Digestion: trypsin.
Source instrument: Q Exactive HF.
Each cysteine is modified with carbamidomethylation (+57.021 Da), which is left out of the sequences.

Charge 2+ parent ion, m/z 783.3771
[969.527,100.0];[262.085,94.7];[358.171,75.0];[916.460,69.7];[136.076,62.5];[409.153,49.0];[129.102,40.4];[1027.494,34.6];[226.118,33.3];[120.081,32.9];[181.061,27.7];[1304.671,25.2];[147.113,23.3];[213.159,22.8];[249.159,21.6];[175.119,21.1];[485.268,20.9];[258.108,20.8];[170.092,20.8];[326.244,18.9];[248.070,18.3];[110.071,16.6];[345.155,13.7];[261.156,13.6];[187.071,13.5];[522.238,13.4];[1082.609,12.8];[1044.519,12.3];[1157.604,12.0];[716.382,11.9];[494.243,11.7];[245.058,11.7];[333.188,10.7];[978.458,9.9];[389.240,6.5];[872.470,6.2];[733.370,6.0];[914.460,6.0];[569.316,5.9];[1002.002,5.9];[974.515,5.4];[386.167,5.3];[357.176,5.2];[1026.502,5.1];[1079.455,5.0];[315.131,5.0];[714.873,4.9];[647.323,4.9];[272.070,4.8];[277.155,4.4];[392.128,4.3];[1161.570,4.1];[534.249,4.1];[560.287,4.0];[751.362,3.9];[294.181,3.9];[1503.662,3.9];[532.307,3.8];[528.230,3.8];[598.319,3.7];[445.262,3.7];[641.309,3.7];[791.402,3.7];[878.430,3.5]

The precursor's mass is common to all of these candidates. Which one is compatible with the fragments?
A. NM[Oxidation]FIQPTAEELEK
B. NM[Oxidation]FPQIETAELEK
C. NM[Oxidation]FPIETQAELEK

The peptide is NM[Oxidation]FIQPTAEELEK (A). Matched b and y ions per candidate: 10 for A, 6 for B and 6 for C.

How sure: 0.99
Labelled peaks: 120.08 = Imm-F | 129.10 = y1-H2O | 147.11 = y1 | 245.06 = b2-NH3 | 262.09 = b2 | 345.16 = b3-CH4SO | 389.24 = y3 | 392.13 = b3-NH3 | 409.15 = b3 | 494.24 = a4 | 522.24 = b4 | 528.23 = int PTAEE | 641.31 = int PTAEEL | 647.32 = y5 | 916.46 = y8 | 1026.50 = y9-H2O | 1027.49 = y9-NH3 | 1044.52 = y9 | 1157.60 = y10 | 1304.67 = y11